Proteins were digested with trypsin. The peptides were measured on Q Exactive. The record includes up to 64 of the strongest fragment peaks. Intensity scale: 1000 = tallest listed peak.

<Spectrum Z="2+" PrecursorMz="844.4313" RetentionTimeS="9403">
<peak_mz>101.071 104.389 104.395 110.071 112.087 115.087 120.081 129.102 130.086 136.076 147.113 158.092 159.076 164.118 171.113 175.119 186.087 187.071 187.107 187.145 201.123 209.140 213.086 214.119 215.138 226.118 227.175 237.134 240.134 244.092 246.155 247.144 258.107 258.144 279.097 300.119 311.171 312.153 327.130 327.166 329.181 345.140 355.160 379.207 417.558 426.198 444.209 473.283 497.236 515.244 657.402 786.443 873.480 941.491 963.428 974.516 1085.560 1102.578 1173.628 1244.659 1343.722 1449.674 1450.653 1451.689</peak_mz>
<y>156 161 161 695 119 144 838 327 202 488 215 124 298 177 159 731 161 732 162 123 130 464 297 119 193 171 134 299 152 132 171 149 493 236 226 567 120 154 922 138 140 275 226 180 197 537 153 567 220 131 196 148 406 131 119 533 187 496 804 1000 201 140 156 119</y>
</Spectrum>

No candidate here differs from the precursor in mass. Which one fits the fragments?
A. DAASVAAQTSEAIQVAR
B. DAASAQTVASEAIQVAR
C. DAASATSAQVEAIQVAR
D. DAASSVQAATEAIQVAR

Result: A, DAASVAAQTSEAIQVAR.

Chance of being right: 0.99
Peak labels:
101.07 → imm. Q
112.09 → imm. R-NH3
158.09 → y1-NH3
159.08 → a2
171.11 → int(VA)
175.12 → y1
187.07 → b2
187.11 → int(SV)
240.13 → int(ASV-H2O)
246.16 → y2
258.11 → b3
258.14 → int(ASV)
327.13 → b4-H2O
329.18 → int(AASV)
345.14 → b4
426.20 → b5-H2O
444.21 → b5
473.28 → y4
497.24 → b6-H2O
515.24 → b6
657.40 → y6
786.44 → y7
873.48 → y8
974.52 → y9
1085.56 → y10-NH3
1102.58 → y10
1173.63 → y11
1244.66 → y12
1343.72 → y13